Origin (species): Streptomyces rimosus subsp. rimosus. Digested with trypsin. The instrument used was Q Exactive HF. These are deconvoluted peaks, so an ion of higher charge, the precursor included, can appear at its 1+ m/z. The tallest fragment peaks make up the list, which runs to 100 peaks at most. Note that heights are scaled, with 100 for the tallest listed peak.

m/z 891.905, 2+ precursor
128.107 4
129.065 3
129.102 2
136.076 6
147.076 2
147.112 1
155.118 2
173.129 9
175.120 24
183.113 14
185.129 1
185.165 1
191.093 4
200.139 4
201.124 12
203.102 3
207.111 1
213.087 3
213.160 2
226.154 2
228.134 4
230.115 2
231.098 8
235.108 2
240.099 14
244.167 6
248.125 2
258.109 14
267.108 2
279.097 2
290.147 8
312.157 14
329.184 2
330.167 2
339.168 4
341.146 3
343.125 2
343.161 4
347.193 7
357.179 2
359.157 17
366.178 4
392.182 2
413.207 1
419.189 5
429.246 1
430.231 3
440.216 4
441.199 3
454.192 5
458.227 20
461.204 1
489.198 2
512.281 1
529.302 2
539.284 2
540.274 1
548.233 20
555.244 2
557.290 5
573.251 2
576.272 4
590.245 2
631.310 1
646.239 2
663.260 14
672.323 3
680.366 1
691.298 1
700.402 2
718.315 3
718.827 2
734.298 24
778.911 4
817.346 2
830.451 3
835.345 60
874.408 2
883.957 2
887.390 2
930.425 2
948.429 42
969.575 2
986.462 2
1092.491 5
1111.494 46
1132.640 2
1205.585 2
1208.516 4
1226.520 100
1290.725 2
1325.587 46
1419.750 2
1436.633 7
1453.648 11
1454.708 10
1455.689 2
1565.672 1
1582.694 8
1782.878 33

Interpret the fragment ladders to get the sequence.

The precursor's neutral mass is 1781.795 Da, given m/z 891.905 and charge 2+.

The y series is read from the C-terminus and starts from water plus a proton (19.018):
y1 175.120: +156.102 = R
y2 290.147: +115.027 = D
y3 419.189: +129.042 = E
y4 548.233: +129.044 = E
y5 663.260: +115.027 = D
y6 734.298: +71.038 = A
y7 835.345: +101.047 = T
y8 948.429: +113.084 = L/I
y9 1111.494: +163.065 = Y
y10 1226.520: +115.026 = D
y11 1325.587: +99.067 = V
y12 1453.648: +128.061 = Q
y13 1582.694: +129.046 = E
The gap from the last y ion to the whole peptide (MH+) is 200.11, which corresponds to perhaps L/I + S, or T + V (order unknown)

b series, read from the N-terminus, beginning at a proton (1.007):
b2 201.124: +200.117 = perhaps L/I + S, or T + V (order unknown)
b3 330.167: +129.043 = E
b4 458.227: +128.060 = Q
b5 557.290: +99.063 = V
b6 672.323: +115.033 = D

Sequence with mass gaps: <200.117>EQVDYLTADEEDR. Any L could be I.

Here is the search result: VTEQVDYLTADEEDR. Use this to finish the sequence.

VT accounts for the 200.117 gap (calc. 200.116).
The whole peptide comes to 1781.796 Da, against 1781.795 measured.

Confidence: 0.99
Peak assignments: 136.076 (imm Y), 173.129 (a2+), 175.120 (y1+), 183.113 (b2-H2O+), 200.139 (internal QV-CO), 201.124 (b2+), 203.102 (internal TE-CO), 213.087 (internal TE-H2O), 228.134 (internal QV), 230.115 (internal EQ-CO), 231.098 (internal TE), 240.099 (internal EQ-H2O), 258.109 (internal EQ), 279.097 (internal DY), 290.147 (y2+), 312.157 (b3-H2O+), 330.167 (b3+), 339.168 (internal EQV-H2O), 341.146 (internal TEQ-H2O), 343.161 (internal QVD), 357.179 (internal EQV), 359.157 (internal TEQ), 392.182 (internal DYL), 419.189 (y3+), 430.231 (a4+), 440.216 (b4-H2O+), 441.199 (b4-NH3+), 458.227 (b4+), 529.302 (a5+), 539.284 (b5-H2O+), 540.274 (b5-NH3+), 548.233 (y4+), 557.290 (b5+), 646.239 (y5-NH3+), 663.260 (y5+), 672.323 (b6+), 734.298 (y6+), 835.345 (y7+), 930.425 (y8-H2O+), 948.429 (y8+), 1111.494 (y9+), 1208.516 (y10-H2O+), 1226.520 (y10+), 1325.587 (y11+), 1436.633 (y12-NH3+), 1453.648 (y12+), 1565.672 (y13-NH3+), 1582.694 (y13+)